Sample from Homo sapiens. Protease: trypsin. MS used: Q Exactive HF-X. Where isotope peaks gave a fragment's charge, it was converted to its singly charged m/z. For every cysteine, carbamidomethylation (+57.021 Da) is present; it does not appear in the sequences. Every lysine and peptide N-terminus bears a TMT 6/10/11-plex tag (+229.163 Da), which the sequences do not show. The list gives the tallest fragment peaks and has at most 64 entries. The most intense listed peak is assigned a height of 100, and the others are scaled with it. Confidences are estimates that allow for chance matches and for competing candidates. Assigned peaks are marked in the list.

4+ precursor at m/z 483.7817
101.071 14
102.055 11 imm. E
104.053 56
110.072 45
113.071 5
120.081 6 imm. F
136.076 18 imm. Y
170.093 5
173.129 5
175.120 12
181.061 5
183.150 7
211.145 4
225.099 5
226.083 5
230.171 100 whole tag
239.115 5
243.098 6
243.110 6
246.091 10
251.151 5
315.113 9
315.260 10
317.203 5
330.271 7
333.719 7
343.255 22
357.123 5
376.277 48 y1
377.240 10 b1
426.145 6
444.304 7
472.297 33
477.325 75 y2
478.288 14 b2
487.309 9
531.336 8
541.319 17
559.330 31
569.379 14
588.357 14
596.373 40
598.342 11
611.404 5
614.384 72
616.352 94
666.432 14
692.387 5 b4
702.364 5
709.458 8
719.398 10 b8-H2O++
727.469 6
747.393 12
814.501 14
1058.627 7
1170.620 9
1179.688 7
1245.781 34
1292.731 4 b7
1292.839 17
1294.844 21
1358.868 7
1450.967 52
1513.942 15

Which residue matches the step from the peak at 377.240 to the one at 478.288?
Peak-to-peak difference 101.048; matches threonine (T), residue mass 101.048.

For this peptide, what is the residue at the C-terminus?
That is lysine (K).

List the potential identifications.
{"FTVDEKNYTK": 0.99}

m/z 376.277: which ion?
At m/z 376.277: y1, corresponding to the last residue (K), charge 1+.

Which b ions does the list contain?
b1, b2, b4 and b7.